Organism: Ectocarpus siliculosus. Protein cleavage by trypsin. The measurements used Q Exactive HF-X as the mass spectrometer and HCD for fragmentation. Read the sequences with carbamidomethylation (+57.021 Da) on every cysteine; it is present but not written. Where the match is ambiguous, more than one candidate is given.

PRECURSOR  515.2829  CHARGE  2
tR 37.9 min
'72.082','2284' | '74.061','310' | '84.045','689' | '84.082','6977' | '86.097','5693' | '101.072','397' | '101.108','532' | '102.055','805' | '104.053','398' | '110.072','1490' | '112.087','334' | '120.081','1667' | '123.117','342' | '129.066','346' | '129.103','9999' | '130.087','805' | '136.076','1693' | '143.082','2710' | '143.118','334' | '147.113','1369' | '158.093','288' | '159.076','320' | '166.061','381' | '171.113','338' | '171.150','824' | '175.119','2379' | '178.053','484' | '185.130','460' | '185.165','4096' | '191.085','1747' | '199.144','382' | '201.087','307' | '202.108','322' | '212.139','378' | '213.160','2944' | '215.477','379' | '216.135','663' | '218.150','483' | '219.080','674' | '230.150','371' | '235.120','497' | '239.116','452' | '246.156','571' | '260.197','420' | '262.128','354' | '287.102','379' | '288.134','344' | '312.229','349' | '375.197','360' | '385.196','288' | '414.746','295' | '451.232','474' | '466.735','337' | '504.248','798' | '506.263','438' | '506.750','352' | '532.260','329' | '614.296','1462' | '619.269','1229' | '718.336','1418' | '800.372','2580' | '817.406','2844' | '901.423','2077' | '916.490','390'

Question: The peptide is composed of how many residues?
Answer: It has 9 residues.

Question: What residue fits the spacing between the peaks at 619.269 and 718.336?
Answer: The spacing comes out at 99.067. That corresponds to valine (V), residue mass 99.068.

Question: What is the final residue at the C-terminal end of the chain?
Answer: The residue is arginine (R).

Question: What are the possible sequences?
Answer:
* IVVVDEEAR: 0.99

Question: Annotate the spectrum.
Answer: 72.082 -> imm V, 84.045 -> imm E-H2O, 86.097 -> imm L/I, 102.055 -> imm E, 112.087 -> imm R-NH3, 158.093 -> y1-NH3+, 175.119 -> y1+, 185.165 -> a2+, 213.160 -> b2+, 246.156 -> y2+, 312.229 -> b3+, 375.197 -> y3+, 619.269 -> y5+, 718.336 -> y6+, 800.372 -> y7-NH3+, 817.406 -> y7+